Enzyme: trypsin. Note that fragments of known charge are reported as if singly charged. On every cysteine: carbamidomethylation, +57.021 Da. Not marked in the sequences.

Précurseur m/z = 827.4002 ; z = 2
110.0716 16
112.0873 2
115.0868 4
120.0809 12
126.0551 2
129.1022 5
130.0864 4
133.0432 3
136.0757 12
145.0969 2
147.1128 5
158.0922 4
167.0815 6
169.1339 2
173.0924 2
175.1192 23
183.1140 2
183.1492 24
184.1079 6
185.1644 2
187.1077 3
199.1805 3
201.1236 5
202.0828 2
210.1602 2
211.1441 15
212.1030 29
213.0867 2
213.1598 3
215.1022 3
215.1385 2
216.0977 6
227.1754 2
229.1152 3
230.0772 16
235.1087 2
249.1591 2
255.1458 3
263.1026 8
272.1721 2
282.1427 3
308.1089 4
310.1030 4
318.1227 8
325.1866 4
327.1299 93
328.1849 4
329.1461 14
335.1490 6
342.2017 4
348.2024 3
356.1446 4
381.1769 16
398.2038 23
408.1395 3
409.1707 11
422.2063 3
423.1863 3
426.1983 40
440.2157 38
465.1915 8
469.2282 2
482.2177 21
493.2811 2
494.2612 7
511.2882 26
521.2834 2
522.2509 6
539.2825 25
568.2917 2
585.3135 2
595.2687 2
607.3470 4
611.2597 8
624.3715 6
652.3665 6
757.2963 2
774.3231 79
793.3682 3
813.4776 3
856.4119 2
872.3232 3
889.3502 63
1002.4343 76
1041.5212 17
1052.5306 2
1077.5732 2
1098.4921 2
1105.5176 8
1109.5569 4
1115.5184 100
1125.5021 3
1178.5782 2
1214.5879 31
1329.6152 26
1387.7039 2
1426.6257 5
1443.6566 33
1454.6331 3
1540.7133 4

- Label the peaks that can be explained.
  112.09 immonium R-NH3
120.08 immonium F
133.04 immonium C(cam)
136.08 immonium Y
158.09 y1-NH3
175.12 y1
183.15 a2
184.11 int PN-CO
185.16 int VL-CO
187.11 int DV-CO
199.18 int LI-CO
202.08 int ND-CO
211.14 b2
212.10 int PN
213.16 int VL
215.10 int DV
227.18 int LI
230.08 int ND
308.11 int FC
318.12 y2-NH3
325.19 b3
327.13 int PND
328.18 int DVL
329.15 int NDV
335.15 y2
342.20 int LID
408.14 int DYE
422.21 b4-H2O
423.19 b4-NH3
426.20 int PNDV
440.22 b4
465.19 y3-NH3
482.22 y3
511.29 a5
522.25 b5-NH3
539.28 b5
611.26 y4
624.37 a6
652.37 b6
757.30 y5-NH3
774.32 y5
872.32 y6-NH3
889.35 y6
1002.43 y7
1098.49 y8-NH3
1115.52 y8
1214.59 y9
1329.62 y10
1426.63 y11-NH3
1443.66 y11
1540.71 y12

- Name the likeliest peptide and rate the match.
  LPNDVLIDYEFCR
Probability: 0.99

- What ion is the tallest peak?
  The ion y8 gives the peak at m/z 1115.5184; it corresponds to the last 8 residues (LIDYEFCR), charge 1+.

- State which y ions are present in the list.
  y1, y2, y3, y4, y5, y6, y7, y8, y9, y10, y11 and y12.

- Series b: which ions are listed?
  b2, b3, b4, b5 and b6.